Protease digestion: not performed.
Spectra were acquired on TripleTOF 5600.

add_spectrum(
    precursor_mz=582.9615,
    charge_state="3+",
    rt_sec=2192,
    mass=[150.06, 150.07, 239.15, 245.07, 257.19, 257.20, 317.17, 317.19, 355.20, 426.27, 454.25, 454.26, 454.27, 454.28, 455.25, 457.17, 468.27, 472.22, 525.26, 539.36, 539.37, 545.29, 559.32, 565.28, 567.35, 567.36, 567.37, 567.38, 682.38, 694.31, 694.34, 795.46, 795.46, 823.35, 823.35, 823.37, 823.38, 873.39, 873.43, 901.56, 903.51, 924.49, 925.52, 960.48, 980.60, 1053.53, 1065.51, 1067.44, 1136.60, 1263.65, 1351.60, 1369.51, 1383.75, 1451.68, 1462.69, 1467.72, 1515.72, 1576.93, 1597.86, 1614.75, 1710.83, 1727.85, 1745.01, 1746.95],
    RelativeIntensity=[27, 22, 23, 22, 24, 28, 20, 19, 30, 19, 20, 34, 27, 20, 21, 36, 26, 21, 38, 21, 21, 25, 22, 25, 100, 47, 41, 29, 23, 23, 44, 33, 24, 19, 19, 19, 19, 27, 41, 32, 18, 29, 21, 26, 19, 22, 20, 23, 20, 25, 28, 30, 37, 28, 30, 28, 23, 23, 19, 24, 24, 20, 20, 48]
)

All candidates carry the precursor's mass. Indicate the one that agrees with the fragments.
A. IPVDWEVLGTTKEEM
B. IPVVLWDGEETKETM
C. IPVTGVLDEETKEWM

IPVTGVLDEETKEWM, listed as C.

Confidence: very strong
Peak annotations: y1 at 150.06, b5 at 468.27, a6 at 539.36, b6 at 567.35, y5 at 694.31, b8 at 795.46, y6 at 823.37, b9 at 924.49, b10 at 1053.53, y8 at 1067.44, b11-H2O at 1136.60, b14 at 1597.86